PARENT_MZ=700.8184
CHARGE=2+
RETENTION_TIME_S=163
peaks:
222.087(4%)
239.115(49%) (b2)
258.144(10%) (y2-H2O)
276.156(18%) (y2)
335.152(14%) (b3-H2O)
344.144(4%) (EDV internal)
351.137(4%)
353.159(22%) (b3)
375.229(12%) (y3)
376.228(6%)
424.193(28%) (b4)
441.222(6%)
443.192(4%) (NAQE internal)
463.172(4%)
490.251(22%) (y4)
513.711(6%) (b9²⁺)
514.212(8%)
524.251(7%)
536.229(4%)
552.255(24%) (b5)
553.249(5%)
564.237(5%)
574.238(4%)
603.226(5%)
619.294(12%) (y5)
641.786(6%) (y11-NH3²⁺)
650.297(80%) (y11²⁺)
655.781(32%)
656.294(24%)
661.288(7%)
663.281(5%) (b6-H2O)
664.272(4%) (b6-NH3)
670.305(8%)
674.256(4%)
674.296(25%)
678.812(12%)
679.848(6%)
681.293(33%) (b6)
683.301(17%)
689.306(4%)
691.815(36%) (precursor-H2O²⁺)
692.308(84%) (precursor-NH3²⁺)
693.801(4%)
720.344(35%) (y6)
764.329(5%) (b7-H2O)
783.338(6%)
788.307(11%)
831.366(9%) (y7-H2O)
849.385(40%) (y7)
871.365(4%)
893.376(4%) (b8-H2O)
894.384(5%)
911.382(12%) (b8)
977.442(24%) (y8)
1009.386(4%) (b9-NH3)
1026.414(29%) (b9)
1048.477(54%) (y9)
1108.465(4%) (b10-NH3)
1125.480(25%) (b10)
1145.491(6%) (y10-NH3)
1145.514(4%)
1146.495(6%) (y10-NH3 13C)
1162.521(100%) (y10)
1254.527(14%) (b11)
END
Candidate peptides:
  THNAQETEDVEK | secure
Molecular formula: C56H89N17O25 | Residues whose order the peaks leave open: none

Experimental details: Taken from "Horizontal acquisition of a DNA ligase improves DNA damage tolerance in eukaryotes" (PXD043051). The sample material stems from Adineta vaga. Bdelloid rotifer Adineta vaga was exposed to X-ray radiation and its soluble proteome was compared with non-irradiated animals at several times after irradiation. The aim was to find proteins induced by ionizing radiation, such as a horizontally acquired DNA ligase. Sample conditions: material: whole animal soluble protein extract. The peptides come from proteins digested with trypsin. These spectra were measured on timsTOF Pro.